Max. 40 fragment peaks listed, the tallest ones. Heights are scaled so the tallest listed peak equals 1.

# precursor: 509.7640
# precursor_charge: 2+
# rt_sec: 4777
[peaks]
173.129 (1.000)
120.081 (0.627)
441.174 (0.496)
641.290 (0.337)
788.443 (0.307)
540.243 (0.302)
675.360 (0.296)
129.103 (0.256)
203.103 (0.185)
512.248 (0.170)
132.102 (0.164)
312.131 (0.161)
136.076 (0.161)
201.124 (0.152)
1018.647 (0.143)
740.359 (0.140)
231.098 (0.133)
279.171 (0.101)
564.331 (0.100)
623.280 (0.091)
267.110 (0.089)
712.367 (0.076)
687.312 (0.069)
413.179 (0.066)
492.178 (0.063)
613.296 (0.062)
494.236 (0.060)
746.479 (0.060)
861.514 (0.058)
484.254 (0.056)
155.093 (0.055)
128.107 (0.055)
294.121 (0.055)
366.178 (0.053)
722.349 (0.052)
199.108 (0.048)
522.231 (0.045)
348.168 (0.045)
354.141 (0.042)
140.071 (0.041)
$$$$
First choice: VTDSHTVFI (prob. 0.65) / TVSSHEVFL (prob. 0.25)
The evidence is split between these peptides.
Observed mass: 1017.513 Da
Assigned peaks for the leading candidate: 120.081 (Imm-F); 132.102 (y1+); 173.129 (a2+); 201.124 (b2+); 279.171 (y2+); 441.174 (TDSH internal); 512.248 (a5+); 522.231 (b5-H2O+); 540.243 (b5+); 613.296 (a6+); 623.280 (b6-H2O+); 641.290 (b6+); 712.367 (a7+); 722.349 (b7-H2O+); 740.359 (b7+)

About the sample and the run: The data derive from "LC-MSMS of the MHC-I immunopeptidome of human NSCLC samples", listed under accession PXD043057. Origin (species): Homo sapiens. Recorded for this sample: material: lung tumor tissue; clinical group: non-small cell lung carcinoma; extract: MHC class I immunoprecipitation (W6/32), eluted peptides. No protease was added before measurement. For these measurements the instrument was orbitrap.